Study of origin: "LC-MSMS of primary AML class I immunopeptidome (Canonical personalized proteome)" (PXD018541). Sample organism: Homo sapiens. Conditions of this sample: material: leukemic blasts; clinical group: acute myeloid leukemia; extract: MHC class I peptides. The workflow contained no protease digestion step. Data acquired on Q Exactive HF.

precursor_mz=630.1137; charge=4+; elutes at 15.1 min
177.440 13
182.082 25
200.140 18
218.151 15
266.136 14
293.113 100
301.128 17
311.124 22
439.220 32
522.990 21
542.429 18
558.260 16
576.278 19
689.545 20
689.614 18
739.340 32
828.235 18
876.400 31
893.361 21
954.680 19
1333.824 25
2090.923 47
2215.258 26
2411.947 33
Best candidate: RKARRKLIYEKAKHYHKEY (probable, 90%)
Mods: none
Chemical formula: C115H185N37O27
Error: +0.6 ppm
Bonds covered: 6 of 18
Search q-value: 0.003
Fragment ions:
ion	m/z
y1	182.082
internal-KA	200.140
y2-H2O	293.113
internal-HY	301.128
y2	311.124
y3	439.220
y4	576.278
y5	739.340
y6	876.400